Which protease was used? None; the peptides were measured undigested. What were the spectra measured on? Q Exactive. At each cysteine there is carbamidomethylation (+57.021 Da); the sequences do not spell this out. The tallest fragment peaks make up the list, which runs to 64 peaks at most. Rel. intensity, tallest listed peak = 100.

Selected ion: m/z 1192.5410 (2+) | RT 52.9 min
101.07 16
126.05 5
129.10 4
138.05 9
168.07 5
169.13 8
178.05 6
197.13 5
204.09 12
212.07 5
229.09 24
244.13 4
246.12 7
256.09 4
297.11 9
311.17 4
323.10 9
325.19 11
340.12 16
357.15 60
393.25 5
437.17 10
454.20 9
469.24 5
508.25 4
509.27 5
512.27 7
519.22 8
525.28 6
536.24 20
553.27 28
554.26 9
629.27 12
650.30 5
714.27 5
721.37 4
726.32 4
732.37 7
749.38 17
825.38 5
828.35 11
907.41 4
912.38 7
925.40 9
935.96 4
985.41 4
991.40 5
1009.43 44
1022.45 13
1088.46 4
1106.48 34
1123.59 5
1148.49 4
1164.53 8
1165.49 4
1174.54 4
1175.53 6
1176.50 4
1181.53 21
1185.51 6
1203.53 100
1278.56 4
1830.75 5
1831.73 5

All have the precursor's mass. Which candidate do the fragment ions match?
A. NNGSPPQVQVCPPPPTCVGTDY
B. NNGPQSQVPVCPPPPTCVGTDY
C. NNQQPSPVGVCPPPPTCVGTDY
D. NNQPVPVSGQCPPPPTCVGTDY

It's D: NNQPVPVSGQCPPPPTCVGTDY. b and y ions with a match: 8 for A, 10 for B, 9 for C and 12 for D.

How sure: almost certain, 99%
Fragment ions: 297.11 y(2); 714.27 y(6); 912.38 y(8); 1009.43 y(9); 1106.48 y(10); 1203.53 y(11); 229.09 b(2); 357.15 b(3); 454.20 b(4); 553.27 b(5); 749.38 b(7); 1181.53 b(11); 991.40 y(9)-H2O; 1088.46 y(10)-H2O; 1185.51 y(11)-H2O; 212.07 b(2)-NH3; 340.12 b(3)-NH3; 437.17 b(4)-NH3; 536.24 b(5)-NH3; 732.37 b(7)-NH3; 1164.53 b(11)-NH3; 525.28 a(5); 169.13 int. PV-CO; 197.13 int. PV; 244.13 int. VSG; 325.19 int. QPV; 393.25 int. PVPV; 469.24 int. PVSGQ; 629.27 int. PVSGQC; 101.07 imm(Q)